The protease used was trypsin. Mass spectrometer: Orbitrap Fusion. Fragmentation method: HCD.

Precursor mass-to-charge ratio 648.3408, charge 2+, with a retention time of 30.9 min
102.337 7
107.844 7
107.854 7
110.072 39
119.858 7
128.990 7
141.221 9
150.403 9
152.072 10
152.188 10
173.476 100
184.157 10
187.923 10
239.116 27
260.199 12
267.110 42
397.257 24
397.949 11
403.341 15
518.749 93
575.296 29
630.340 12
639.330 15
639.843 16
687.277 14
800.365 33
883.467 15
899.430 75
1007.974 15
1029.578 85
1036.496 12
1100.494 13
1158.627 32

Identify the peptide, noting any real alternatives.
HEGSFEIVHIK
How sure: 99%
Also possible: none

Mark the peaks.
518.749 (b(9)(2+)), 1029.578 (y(9)), 899.430 (b(8)), 267.110 (b(2)), 110.072 (immonium H), 800.365 (b(7)), 1158.627 (y(10)), 575.296 (b(10)(2+)), 239.116 (a(2)), 397.257 (y(3)), 687.277 (b(6)), 1036.496 (b(9)), 260.199 (y(2))

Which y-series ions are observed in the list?
y2, y3, y9 and y10.

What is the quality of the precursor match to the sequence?
Calculated m/z 648.3408 implies an error of 0.0 ppm.